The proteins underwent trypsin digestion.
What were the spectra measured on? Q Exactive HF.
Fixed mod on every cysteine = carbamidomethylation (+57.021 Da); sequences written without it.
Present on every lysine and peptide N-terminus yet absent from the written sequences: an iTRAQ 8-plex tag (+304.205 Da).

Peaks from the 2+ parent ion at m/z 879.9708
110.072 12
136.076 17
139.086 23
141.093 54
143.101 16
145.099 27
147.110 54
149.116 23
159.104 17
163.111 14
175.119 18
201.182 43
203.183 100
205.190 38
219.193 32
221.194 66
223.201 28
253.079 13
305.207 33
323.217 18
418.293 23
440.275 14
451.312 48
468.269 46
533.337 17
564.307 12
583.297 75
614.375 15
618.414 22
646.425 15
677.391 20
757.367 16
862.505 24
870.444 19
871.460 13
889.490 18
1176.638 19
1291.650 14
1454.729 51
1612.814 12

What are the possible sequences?
YDSSLSSTYK [confident, 99%]

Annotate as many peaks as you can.
immonium Y = 136.08; cleaved tag = 305.21; a1 = 440.28; y1 = 451.31; b1 = 468.27; b2 = 583.30; y2 = 614.38; b4 = 757.37; b5 = 870.44; p-17(2+) = 871.46; y5 = 889.49; y8 = 1176.64; y9 = 1291.65

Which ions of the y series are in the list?
y1, y2, y5, y8 and y9.

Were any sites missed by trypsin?
There are none.